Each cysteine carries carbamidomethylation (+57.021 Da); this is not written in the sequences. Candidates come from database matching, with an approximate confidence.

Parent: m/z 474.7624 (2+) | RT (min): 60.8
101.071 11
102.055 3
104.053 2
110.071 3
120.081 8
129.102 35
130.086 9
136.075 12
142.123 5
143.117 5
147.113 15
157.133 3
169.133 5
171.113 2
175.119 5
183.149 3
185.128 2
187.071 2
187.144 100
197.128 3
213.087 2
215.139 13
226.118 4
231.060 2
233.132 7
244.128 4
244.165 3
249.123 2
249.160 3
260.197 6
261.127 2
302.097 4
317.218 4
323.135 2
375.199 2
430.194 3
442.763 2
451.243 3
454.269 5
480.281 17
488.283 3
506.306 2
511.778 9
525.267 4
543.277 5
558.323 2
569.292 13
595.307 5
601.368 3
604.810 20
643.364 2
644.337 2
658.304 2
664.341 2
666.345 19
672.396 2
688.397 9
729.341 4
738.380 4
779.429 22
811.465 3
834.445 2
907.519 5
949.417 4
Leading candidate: M(ox)LSLLAER (0.90)
Formula: C40H73N11O13S
Theoretical neutral mass: 947.5110 Da
Mass error: -0.8 ppm
Explained intensity: 9%
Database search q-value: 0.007
Precursor neutral mass: 947.510 Da
Residues whose order the peaks leave open: M1-L2, A6-E7
Ions assigned:
101.071 11 ?
102.055 3 imm(E)
104.053 2 imm(M)
110.071 3 ?
120.081 8 ?
129.102 35 ?
130.086 9 ?
136.075 12 ?
142.123 5 ?
143.117 5 ?
147.113 15 ?
157.133 3 ?
169.133 5 ?
171.113 2 ?
175.119 5 y1
183.149 3 ?
185.128 2 ?
187.071 2 ?
187.144 100 ?
197.128 3 b2-CH4SO
213.087 2 ?
215.139 13 ?
226.118 4 ?
231.060 2 ?
233.132 7 a2
244.128 4 ?
244.165 3 ?
249.123 2 ?
249.160 3 ?
260.197 6 ?
261.127 2 b2
302.097 4 ?
317.218 4 ?
323.135 2 ?
375.199 2 y3
430.194 3 ?
442.763 2 p-CH4SO 2+
451.243 3 ?
454.269 5 ?
480.281 17 ?
488.283 3 y4
506.306 2 ?
511.778 9 ?
525.267 4 ?
543.277 5 ?
558.323 2 ?
569.292 13 ?
595.307 5 ?
601.368 3 y5
604.810 20 ?
643.364 2 ?
644.337 2 ?
658.304 2 ?
664.341 2 ?
666.345 19 ?
672.396 2 ?
688.397 9 y6
729.341 4 ?
738.380 4 ?
779.429 22 ?
811.465 3 ?
834.445 2 ?
907.519 5 ?
949.417 4 ?

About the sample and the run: Cleaved with trypsin. Note that the data were acquired on Orbitrap Exploris 480 with HCD fragmentation.